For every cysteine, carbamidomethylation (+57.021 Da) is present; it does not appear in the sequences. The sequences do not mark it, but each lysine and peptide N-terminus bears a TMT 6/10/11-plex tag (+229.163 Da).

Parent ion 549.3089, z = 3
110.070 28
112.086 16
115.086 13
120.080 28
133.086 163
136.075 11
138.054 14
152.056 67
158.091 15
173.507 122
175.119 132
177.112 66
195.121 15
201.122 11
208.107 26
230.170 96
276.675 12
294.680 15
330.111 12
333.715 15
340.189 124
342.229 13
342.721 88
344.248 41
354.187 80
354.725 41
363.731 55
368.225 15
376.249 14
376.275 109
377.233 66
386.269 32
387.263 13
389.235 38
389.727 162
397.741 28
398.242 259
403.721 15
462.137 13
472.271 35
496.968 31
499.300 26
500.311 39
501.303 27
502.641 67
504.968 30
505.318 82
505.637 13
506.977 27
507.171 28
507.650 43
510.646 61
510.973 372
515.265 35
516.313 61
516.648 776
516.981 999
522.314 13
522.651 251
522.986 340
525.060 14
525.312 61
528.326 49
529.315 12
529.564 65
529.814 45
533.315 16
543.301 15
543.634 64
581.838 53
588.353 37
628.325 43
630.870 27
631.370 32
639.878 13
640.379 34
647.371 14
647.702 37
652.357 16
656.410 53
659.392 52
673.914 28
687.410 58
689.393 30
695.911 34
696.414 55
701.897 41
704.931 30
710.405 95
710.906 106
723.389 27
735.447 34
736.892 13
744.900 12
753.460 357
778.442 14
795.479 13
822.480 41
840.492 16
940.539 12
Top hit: RPSRS(ph)PPSLALR 0.60; or RPS(ph)RSPPSLALR 0.40
Positional isomers that this scan does not fully resolve.
Labelled peaks (best match): 516.981 p-H3PO4+++ iso1; 516.648 p-H3PO4+++; 753.460 y7+; 398.242 b5-H3PO4++; 175.119 y1+; 230.170 intact tag; 377.233 y7++; 543.634 p-NH3+++; 687.410 b11-H3PO4++; 363.731 b4++; 656.410 y6+; 581.838 y11-H3PO4++; 354.725 b4-H2O++; 822.480 y8-H3PO4+; 735.447 y7-H2O+; 386.269 b1+; 631.370 b10-H3PO4++ iso1; 630.870 b10-H3PO4++; 533.315 y10-H3PO4++; 112.086 Imm-R-NH3; 368.225 y7-H2O++; 543.301 p-H2O+++; 158.091 y1-NH3+; 795.479 b5-H3PO4+; 276.675 b3-H2O++

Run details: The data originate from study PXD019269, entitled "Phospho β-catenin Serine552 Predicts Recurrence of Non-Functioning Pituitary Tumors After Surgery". The sample is from Homo sapiens. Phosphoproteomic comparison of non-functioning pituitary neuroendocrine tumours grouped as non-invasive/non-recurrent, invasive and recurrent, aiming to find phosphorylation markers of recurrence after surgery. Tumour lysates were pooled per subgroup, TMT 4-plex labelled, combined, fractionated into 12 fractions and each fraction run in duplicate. Sample conditions: material: pituitary tumour tissue; clinical group: non-functioning pituitary tumour; extract: TiO2 phosphopeptide enrichment; tmt channels: non-invasive/non-recurrent (126), invasive (127, 129), recurrent (130); fraction: bRPLC fraction 2. Proteolysis was carried out with trypsin. The mass spectrometer used was LTQ Orbitrap, with HCD as the fragmentation method.